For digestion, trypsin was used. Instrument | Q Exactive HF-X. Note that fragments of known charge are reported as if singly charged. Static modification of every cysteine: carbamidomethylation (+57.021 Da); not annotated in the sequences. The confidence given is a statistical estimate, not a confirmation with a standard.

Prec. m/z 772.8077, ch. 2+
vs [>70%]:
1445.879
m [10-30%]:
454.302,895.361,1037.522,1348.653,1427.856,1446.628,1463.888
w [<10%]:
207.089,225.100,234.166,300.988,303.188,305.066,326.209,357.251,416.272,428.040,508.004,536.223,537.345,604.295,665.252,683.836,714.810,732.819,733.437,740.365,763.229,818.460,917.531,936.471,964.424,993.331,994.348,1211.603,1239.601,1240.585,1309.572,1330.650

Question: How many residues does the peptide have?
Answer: Residues: 12.

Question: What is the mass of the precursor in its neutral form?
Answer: M = (m/z − 1.00728) × 2 = 1543.601 Da.

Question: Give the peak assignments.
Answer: y3 357.251, y4 454.302, b2 305.066, b6 763.229, y5-H3PO4 537.345, y11-H3PO4 1309.572, b2-H3PO4 207.089, b6-H3PO4 665.252, b8-H3PO4 993.331

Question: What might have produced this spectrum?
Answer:
1. HS[Phospho]EEAEFT[Phospho]PPLK (99%)

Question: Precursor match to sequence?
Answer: Theory gives m/z 772.8071; the error is then +0.7 ppm.